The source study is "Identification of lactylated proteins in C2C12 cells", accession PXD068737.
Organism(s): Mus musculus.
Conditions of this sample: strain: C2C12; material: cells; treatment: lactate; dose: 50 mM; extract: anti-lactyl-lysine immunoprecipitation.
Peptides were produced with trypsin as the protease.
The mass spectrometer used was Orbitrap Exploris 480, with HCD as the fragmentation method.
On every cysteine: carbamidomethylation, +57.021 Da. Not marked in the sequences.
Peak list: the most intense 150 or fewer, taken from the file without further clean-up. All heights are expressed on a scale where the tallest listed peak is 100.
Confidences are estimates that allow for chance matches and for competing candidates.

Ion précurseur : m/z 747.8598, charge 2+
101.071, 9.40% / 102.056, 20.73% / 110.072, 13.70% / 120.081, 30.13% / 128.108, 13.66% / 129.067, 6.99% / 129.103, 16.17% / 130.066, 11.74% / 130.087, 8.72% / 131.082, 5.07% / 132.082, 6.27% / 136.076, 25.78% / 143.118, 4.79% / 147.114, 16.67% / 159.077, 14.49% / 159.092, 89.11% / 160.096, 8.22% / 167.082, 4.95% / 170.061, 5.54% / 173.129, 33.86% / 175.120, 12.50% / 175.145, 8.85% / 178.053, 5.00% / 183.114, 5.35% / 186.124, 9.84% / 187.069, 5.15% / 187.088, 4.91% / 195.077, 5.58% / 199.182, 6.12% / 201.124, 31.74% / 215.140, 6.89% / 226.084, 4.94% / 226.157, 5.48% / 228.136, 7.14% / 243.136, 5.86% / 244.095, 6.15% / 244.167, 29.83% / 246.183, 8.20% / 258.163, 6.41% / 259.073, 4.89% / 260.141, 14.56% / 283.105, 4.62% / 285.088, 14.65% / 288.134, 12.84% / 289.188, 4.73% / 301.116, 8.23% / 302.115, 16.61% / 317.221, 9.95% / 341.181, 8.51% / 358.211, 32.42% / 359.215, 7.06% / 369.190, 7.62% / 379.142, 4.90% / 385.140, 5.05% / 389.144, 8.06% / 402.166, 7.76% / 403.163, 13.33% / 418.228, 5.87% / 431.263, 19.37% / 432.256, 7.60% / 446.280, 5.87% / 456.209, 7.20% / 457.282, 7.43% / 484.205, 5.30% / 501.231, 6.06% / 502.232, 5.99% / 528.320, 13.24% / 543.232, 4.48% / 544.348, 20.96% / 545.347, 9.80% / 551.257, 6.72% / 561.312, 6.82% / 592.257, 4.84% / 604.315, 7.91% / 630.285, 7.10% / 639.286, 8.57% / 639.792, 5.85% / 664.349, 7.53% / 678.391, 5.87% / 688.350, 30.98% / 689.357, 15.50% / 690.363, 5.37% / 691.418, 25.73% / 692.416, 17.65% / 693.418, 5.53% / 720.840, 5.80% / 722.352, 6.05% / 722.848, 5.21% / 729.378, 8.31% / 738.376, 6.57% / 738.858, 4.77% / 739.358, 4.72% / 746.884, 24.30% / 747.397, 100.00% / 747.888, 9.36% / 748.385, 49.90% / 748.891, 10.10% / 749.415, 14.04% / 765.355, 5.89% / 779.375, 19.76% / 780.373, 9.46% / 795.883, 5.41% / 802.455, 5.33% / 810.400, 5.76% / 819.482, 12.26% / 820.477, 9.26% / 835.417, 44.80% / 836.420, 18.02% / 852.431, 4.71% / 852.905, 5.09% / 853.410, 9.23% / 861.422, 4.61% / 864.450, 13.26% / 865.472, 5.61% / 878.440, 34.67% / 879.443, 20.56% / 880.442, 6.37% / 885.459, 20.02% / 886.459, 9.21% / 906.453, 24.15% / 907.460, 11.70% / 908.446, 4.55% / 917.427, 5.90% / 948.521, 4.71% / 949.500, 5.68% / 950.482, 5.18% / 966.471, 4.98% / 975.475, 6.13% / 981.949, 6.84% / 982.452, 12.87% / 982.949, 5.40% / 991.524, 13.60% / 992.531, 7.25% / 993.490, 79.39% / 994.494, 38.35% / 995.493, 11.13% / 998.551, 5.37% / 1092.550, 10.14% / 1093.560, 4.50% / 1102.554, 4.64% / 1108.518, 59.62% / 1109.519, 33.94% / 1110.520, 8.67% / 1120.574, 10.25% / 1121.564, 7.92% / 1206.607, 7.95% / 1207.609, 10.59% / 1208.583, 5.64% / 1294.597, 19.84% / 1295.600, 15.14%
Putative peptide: VTWDSAFCAVNPK, probability 99%
PTMs: only the fixed ones
Elemental formula: C67H99N17O20S
Precursor mass error: +5.2 ppm
Cleavages seen: 11 of 12
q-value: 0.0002
From protein: Coronin-6 (Coro6, Q920M5)
Protein positions: 33-45
Observed mass: 1493.705 Da
Ion assignments: Imm-F = 120.081; y1-H2O = 129.103; y1-NH3 = 130.087; int SA-CO = 131.082; y1 = 147.114; int SA = 159.077; Imm-W = 159.092; Imm-W 13C = 160.096; a2 = 173.129; b2-H2O = 183.114; b2 = 201.124; y2-H2O = 226.157; y2 = 244.167; int TW-CO = 260.141; int TW = 288.134; int WD = 302.115; y3-NH3 = 341.181; y3 = 358.211; y3 13C = 359.215; int TWD = 403.163; y4 = 457.282; y5 = 528.320; y11-NH3++ = 639.286; y11-NH3++ 13C = 639.792; y6 = 688.350; y6 13C = 689.357; y6 13C2 = 690.363; prec-H2O++ = 738.858; prec-H2O++ 13C = 739.358; y7 = 835.417; y7 13C = 836.420; y8 = 906.453; y8 13C = 907.460; y9-H2O = 975.475; y9 = 993.490; y9 13C = 994.494; y9 13C2 = 995.493; y10 = 1108.518; y10 13C = 1109.519; y10 13C2 = 1110.520; y11 = 1294.597; y11 13C = 1295.600